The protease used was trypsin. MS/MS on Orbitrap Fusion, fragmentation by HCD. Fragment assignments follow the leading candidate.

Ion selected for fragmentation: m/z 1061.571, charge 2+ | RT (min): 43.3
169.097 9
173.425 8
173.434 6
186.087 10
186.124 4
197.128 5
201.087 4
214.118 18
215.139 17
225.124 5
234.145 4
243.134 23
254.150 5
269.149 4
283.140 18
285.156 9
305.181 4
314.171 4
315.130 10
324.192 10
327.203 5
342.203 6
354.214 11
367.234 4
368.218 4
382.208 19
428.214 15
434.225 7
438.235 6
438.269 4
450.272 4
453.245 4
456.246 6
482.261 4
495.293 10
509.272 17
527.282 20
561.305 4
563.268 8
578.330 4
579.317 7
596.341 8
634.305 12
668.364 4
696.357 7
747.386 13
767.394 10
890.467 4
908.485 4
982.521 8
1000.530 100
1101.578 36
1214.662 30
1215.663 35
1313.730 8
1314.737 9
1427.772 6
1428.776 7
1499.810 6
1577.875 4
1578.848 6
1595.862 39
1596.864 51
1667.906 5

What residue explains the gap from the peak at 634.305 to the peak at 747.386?
A residue mass of 113.084, that of leucine or isoleucine (L/I), matches the observed gap of 113.081.

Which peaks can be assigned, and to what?
234.145 -> y2 +SK, 305.181 -> y3 +A, 434.225 -> y4 +E, 563.268 -> y5 +E, 634.305 -> y6 +A, 747.386 -> y7 +L, 1000.530 -> y10 +PGV, 1101.578 -> y11 +T, 1214.662 -> y12 +L, 1313.730 -> y13 +V, 1427.772 -> y14 +N, 1595.862 -> y16 +PA, 243.134 -> b2 +EL, 342.203 -> b3 +V, 456.246 -> b4 +N, 527.282 -> b5 +A, 908.485 -> b9, 982.521 -> y10-H2O, 1578.848 -> y16-NH3, 225.124 -> b2-H2O, 324.192 -> b3-H2O, 438.235 -> b4-H2O, 509.272 -> b5-H2O, 890.467 -> b9-H2O, 215.139 -> a2, 169.097 -> int AP, 186.087 -> int NA, 186.124 -> int VN-CO, 201.087 -> int AE, 214.118 -> int VN, 254.150 -> int PGV, 283.140 -> int NAP, 285.156 -> int VNA, 314.171 -> int LAE, 327.203 -> int LVN, 367.234 -> int PGVL, 382.208 -> int VNAP, 438.269 -> int PGVLA, 495.293 -> int PANVL, 596.341 -> int PANVLT, 1215.663 -> y12 iso1, 1314.737 -> y13 iso1, 1428.776 -> y14 iso1, 1596.864 -> y16 iso1

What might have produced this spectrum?
ELVNAPANVLTPGVLAEEASK [very strong, 99%]

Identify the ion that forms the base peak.
The identity of the m/z 1000.530 peak is y10: the last 10 residues (PGVLAEEASK), charge 1+.

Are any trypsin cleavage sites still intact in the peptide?
The peptide contains none.

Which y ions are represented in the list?
y2, y3, y4, y5, y6, y7, y10, y11, y12, y13, y14 and y16.

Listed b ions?
b2, b3, b4, b5 and b9.